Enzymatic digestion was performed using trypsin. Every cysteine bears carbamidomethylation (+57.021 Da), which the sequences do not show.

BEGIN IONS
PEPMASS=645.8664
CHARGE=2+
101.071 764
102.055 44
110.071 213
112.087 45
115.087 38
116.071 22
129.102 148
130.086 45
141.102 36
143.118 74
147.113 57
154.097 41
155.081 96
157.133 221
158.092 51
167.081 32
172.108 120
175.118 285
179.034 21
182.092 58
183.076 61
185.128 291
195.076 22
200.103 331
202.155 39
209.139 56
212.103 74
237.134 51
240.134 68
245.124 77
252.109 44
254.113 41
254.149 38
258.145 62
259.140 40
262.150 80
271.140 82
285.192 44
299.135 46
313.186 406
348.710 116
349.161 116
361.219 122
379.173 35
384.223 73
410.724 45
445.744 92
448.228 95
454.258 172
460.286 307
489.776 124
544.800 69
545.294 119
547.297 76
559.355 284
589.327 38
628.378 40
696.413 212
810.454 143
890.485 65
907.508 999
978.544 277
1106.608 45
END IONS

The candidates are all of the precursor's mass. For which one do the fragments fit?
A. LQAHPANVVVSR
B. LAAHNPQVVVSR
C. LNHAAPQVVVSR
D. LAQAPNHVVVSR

D, that is, LAQAPNHVVVSR. Tally of matched b and y ions: 10 for A, 8 for B, 6 for C and 17 for D.

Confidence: 99%
Fragment matches:
- 101.071: Q immonium
- 110.071: H immonium
- 112.087: R-NH3 immonium
- 157.133: a2
- 158.092: y1-NH3
- 172.108: internal AQ-CO
- 175.118: y1
- 185.128: b2
- 200.103: internal AQ
- 209.139: internal HV-CO
- 212.103: internal PN
- 237.134: internal HV
- 245.124: y2-NH3
- 252.109: internal NH
- 262.150: y2
- 271.140: internal AQA
- 285.192: a3
- 313.186: b3
- 348.710: y6^2
- 349.161: internal PNH
- 361.219: y3
- 384.223: b4
- 445.744: y8-NH3^2
- 448.228: internal PNHV
- 454.258: y8^2
- 460.286: y4
- 489.776: y9^2
- 544.800: y10-H2O^2
- 545.294: y10-NH3^2
- 547.297: internal PNHVV
- 559.355: y5
- 589.327: y11^2
- 696.413: y6
- 810.454: y7
- 890.485: y8-NH3
- 907.508: y8
- 978.544: y9
- 1106.608: y10